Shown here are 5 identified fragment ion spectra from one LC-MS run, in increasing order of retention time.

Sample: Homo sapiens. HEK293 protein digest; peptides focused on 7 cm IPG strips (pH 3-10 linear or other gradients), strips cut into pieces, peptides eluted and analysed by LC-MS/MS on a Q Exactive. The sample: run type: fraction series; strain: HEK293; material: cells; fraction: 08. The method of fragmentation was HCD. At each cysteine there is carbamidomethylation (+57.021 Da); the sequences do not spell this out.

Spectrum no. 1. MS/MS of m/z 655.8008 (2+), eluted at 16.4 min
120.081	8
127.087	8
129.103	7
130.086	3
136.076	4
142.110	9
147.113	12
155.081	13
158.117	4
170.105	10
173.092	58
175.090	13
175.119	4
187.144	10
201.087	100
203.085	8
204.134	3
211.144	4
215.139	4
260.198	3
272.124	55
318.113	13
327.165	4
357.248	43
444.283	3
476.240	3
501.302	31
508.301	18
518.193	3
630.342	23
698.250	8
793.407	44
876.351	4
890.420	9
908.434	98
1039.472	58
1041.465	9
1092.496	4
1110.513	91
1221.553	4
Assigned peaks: 129.103 (y1-H2O) | 130.086 (y1-NH3) | 136.076 (immonium Y) | 147.113 (y1) | 173.092 (a2) | 175.090 (int AM-CO) | 201.087 (b2) | 203.085 (int AM) | 211.144 (int PI) | 260.198 (y2) | 272.124 (b3) | 318.113 (int AMN(+0.98)) | 357.248 (y3) | 444.283 (y4) | 501.302 (y5) | 518.193 (b5) | 630.342 (y6) | 793.407 (y7) | 890.420 (y8-H2O) | 908.434 (y8) | 1039.472 (y9) | 1092.496 (y10-H2O) | 1110.513 (y10) | 1221.553 (y11-H2O)
First choice: AEAMN(+0.98)YEGSPIK
Certainty: 99%
Lower-ranked matches: none close
Theoretical neutral mass: 1309.5860 Da
Protein's organism: Homo sapiens
Neutral mass: 1309.587 Da

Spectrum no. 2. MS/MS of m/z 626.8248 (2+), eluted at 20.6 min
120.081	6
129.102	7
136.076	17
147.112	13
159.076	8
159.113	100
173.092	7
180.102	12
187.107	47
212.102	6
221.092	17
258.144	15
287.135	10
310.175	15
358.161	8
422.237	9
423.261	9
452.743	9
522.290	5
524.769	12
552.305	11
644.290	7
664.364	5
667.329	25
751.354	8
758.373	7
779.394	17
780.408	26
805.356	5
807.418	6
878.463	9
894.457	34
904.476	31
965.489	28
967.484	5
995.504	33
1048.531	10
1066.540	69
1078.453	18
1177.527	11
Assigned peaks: 129.102 (y1-H2O) | 136.076 (immonium Y) | 147.112 (y1) | 159.113 (a2) | 173.092 (int AT) | 187.107 (b2) | 258.144 (b3) | 287.135 (int ATN) | 310.175 (y2) | 358.161 (int IDE) | 423.261 (y3) | 524.769 (y9-H2O²⁺) | 552.305 (y4) | 667.329 (y5) | 780.408 (y6) | 894.457 (y7) | 995.504 (y8) | 1048.531 (y9-H2O) | 1066.540 (y9)
First choice: SVATNIDEIYK
Certainty: 99%
Lower-ranked matches: none close
Theoretical neutral mass: 1251.6347 Da
Protein's organism: Homo sapiens
Neutral mass: 1251.635 Da

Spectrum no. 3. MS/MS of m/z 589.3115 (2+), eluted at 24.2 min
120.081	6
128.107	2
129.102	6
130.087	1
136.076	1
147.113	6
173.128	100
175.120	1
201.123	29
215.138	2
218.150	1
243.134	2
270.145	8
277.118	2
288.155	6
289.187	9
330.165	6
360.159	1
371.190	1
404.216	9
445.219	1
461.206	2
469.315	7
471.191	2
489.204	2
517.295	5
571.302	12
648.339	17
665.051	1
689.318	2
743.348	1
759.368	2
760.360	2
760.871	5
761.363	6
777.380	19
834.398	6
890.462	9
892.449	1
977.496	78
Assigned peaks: 129.102 (y1-H2O) | 130.087 (y1-NH3) | 147.113 (y1) | 173.128 (a2) | 201.123 (b2) | 215.138 (int LE-CO) | 218.150 (y2) | 243.134 (int LE) | 270.145 (b3-H2O) | 288.155 (b3) | 289.187 (y3) | 330.165 (int SLE) | 360.159 (int MLD) | 371.190 (int LDAA) | 404.216 (y4) | 461.206 (int SLEM) | 489.204 (int EMLD) | 517.295 (y5) | 648.339 (y6) | 759.368 (y7-H2O) | 760.360 (y7-NH3) | 777.380 (y7) | 890.462 (y8) | 977.496 (y9)
First choice: TVSLEMLDAAK
Certainty: 99%
Lower-ranked matches: none close
Theoretical neutral mass: 1176.6060 Da
Protein's organism: Homo sapiens
Neutral mass: 1176.608 Da

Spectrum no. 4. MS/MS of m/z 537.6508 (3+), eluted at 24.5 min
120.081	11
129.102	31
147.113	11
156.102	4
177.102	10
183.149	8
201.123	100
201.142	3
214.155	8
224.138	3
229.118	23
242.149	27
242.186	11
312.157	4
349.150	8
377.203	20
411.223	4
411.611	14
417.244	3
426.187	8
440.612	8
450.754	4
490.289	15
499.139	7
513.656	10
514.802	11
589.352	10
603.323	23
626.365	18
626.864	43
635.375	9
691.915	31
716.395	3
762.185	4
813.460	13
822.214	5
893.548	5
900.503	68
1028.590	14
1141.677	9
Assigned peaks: 129.102 (y1-H2O) | 147.113 (y1) | 201.123 (a2) | 214.155 (int IQ-CO) | 229.118 (b2) | 242.149 (int IQ) | 242.186 (int LK) | 312.157 (int PDV) | 377.203 (y3) | 411.223 (int PDVV) | 450.754 (y8²⁺) | 490.289 (y4) | 514.802 (y9²⁺) | 589.352 (y5) | 626.365 (y11-H2O²⁺) | 626.864 (y11-NH3²⁺) | 635.375 (y11²⁺) | 691.915 (y12²⁺) | 900.503 (y8) | 1028.590 (y9) | 1141.677 (y10)
First choice: DIIQLKPDVVITEK
Certainty: 99%
Lower-ranked matches: none close
Theoretical neutral mass: 1609.9291 Da
Protein's organism: Homo sapiens
Neutral mass: 1609.931 Da

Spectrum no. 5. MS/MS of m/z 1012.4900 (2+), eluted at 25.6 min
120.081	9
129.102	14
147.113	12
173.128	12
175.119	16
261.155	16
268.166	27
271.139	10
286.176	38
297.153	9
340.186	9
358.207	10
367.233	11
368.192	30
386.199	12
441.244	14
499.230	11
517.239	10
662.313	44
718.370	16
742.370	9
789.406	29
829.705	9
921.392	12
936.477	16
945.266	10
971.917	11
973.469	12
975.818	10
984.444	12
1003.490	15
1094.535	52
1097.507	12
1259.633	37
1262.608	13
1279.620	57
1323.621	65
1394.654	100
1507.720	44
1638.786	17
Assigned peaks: 120.081 (immonium F) | 129.102 (y1-H2O) | 147.113 (y1) | 173.128 (a2) | 261.155 (y2) | 297.153 (b4-H2O) | 358.207 (a5) | 368.192 (b5-H2O) | 386.199 (b5) | 499.230 (b6-H2O) | 517.239 (b6) | 718.370 (y6) | 789.406 (y7) | 936.477 (y8) | 1003.490 (prec-H2O²⁺) | 1094.535 (y10) | 1262.608 (y12-NH3) | 1279.620 (y12) | 1394.654 (y13) | 1507.720 (y14) | 1638.786 (y15)
First choice: SLGGAMIDGQSAFANETLNK
Certainty: 99%
Lower-ranked matches: none close
Theoretical neutral mass: 2022.9681 Da
Protein's organism: Homo sapiens
Neutral mass: 2022.965 Da